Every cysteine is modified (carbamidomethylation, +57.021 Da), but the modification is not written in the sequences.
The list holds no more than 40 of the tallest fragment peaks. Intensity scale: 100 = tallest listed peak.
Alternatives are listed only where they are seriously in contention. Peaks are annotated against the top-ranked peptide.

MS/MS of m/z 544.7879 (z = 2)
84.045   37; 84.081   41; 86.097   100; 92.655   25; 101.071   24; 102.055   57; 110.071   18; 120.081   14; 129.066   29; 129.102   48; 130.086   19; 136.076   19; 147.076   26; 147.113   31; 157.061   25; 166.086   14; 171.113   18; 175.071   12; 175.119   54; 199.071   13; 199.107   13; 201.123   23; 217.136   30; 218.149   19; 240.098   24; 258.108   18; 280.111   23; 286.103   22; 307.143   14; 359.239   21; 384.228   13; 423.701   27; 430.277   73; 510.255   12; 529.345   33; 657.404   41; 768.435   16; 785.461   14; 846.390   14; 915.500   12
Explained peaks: 175.119 y1 +R, 359.239 y3 +AL, 430.277 y4 +A, 529.345 y5 +V, 657.404 y6 +Q, 785.461 y7 +Q, 175.071 b2 +SS, 768.435 y7-NH3, 157.061 b2-H2O, 286.103 b3-H2O, 147.076 a2, 171.113 int VA, 240.098 int EQ-H2O, 258.108 int EQ, 84.045 immonium E-H2O, 86.097 immonium L/I, 101.071 immonium Q, 102.055 immonium E
Sequences that fit:
* SSEQQVAALR 0.99
Elemental formula: C44H77N15O17
Theoretical neutral mass: 1087.5622 Da
Share of listed intensity explained: 57%
Bond coverage: 7 of 9
Precursor neutral mass: 1087.561 Da
Residues whose order the peaks leave open: A8-L9

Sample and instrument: This one is from Sparus aurata. Experimental condition: material: skin mucus; treatment: hypoxia. The proteins were cleaved with trypsin. Spectra were acquired on Q Exactive.